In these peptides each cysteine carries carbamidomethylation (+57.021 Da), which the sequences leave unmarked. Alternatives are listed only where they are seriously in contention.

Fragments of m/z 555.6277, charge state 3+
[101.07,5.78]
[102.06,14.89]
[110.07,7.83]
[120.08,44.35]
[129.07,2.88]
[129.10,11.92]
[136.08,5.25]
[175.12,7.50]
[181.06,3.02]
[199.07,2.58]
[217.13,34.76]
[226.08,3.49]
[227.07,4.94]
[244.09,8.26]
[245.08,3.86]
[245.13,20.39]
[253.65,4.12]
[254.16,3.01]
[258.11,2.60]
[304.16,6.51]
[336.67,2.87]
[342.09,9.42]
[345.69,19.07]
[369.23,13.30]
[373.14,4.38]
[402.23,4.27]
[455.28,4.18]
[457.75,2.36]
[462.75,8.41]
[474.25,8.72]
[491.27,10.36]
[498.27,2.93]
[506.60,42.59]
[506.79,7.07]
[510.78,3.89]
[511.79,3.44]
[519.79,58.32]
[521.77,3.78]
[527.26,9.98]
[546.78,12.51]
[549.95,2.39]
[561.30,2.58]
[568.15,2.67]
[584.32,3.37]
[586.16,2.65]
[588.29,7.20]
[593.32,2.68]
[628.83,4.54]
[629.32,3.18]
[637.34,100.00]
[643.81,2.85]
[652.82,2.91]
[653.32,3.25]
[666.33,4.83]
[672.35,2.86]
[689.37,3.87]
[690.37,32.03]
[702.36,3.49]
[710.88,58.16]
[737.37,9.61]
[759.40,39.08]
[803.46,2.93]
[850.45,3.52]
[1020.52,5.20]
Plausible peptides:
1. FPFPRPPHQKEER [secure, 99%]
Modified residues: none; Chemical formula: C77H113N23O19; Error: +1.8 ppm; Share of listed intensity explained: 58%; Backbone bonds with an ion: 8 of 12; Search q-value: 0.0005; Neutral mass: 1663.861 Da; Specificity: one end was not made by the enzyme; Stretches of unproven order: P4-R5, P6-H8, K10-E11
Labelled peaks:
m/z 101.07: imm. Q
m/z 102.06: imm. E
m/z 110.07: imm. H
m/z 120.08: imm. F
m/z 175.12: y_1+
m/z 217.13: a_2+
m/z 245.13: b_2+
m/z 254.16: internal PR
m/z 304.16: y_2+
m/z 336.67: y_5-NH3++
m/z 474.25: y_11+++
m/z 506.60: y_12+++
m/z 549.95: parent-NH3+++
m/z 561.30: y_4+
m/z 628.83: y_10-NH3++
m/z 637.34: y_10++
m/z 689.37: y_5+
m/z 702.36: y_11-NH3++
m/z 710.88: y_11++
m/z 737.37: b_12-NH3++
m/z 759.40: y_12++
m/z 1020.52: y_8+

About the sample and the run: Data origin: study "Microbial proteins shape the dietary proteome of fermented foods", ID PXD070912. Conditions of this sample: material: tempeh; extract: SDS lysate, S-Trap tryptic peptides. The peptides result from digestion with trypsin. Fragment spectra were generated by HCD and measured on Orbitrap Exploris 480.